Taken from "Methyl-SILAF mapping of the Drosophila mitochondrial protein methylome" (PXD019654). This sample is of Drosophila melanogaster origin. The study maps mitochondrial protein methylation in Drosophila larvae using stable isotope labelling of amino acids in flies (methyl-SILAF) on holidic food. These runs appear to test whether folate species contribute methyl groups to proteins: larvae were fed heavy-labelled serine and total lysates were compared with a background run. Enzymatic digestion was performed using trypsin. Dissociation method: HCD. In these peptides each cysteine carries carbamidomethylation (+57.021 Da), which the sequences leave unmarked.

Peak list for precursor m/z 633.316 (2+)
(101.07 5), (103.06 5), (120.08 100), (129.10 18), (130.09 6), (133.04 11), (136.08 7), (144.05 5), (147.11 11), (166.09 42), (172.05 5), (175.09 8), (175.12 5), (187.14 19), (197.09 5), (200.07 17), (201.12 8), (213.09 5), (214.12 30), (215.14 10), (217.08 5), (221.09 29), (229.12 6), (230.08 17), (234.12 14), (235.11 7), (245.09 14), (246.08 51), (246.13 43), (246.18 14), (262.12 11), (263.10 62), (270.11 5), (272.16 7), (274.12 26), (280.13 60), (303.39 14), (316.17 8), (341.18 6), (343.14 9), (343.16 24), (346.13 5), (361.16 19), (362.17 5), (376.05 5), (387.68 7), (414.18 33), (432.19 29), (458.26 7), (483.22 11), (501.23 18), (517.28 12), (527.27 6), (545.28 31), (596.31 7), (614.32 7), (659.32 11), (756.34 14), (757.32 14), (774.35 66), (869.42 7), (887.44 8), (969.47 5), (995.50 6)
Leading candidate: CLSAINDIVNF (confidence 99%)
Mods: only the fixed ones; Monoisotopic mass: 1264.6122 Da; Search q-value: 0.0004
Ion assignments: 120.08 -> imm F, 774.35 -> b7+, 263.10 -> y2-NH3+, 280.13 -> y2+, 246.13 -> a2+, 166.09 -> y1+, 414.18 -> b4-H2O+, 545.28 -> b5+, 214.12 -> int. VN, 432.19 -> b4+, 274.12 -> b2+, 343.16 -> int. IND, 361.16 -> b3+, 230.08 -> int. ND, 757.32 -> b7-NH3+, 756.34 -> b7-H2O+, 517.28 -> a5+, 133.04 -> a1+, 262.12 -> y2-H2O+, 659.32 -> b6+, 201.12 -> int. LS, 887.44 -> b8+, 869.42 -> b8-H2O+, 272.16 -> int. LSA, 229.12 -> int. DI, 527.27 -> b5-H2O+, 362.17 -> y3-NH3+, 969.47 -> b9-NH3+